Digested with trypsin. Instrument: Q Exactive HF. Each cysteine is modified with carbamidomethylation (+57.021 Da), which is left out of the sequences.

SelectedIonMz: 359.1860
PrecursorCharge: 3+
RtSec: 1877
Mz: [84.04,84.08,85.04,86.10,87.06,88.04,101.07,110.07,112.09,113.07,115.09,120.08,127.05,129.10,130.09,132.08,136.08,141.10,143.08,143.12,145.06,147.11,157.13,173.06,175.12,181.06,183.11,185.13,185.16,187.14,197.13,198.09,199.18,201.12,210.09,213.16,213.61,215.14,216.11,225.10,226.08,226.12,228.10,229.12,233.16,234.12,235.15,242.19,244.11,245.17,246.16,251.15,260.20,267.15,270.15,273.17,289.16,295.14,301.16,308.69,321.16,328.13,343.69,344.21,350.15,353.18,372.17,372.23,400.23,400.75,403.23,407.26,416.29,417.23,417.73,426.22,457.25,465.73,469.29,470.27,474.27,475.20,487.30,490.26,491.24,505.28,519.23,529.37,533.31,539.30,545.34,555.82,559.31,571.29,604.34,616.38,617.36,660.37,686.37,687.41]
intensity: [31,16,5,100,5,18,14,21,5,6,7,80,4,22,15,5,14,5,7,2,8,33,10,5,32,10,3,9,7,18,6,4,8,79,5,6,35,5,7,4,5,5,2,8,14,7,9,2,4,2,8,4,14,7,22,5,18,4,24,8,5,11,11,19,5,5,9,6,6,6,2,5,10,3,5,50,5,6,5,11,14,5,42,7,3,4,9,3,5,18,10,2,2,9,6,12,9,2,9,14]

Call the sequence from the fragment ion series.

Neutral mass 1074.536 Da (precursor m/z 359.1860, 3+).

y ladder, starting at 19.018 for water plus a proton, read from the C-terminus:
y1 175.12: +156.10 = R
y2 289.16: +114.04 = N
y3 426.22: +137.06 = H
y4 539.30: +113.08 = L/I
y5 686.37: +147.07 = F
Going from the last y ion to the whole peptide (MH+): 389.17 = a gap, left open

Together the steps give [389.17 Da]FLHNR, with each open stretch written as its mass. L = Leu or Ile.

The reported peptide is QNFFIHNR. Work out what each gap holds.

The gap of 389.17 is QNF, calculated 389.170.
The peptide's calculated mass is 1074.536 Da.

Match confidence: 99%
Assignments: 84.04: Q-NH3 immonium, 86.10: L/I immonium, 87.06: N immonium, 101.07: a1, 110.07: H immonium, 112.09: R-NH3 immonium, 120.08: F immonium, 175.12: y1, 213.61: y3^2, 225.10: b2-H2O, 226.08: b2-NH3, 270.15: y4^2, 289.16: y2, 343.69: y5^2, 353.18: parent-H2O^3, 372.17: b3-H2O, 417.23: y6^2, 426.22: y3, 465.73: y7-NH3^2, 519.23: b4-H2O, 539.30: y4, 686.37: y5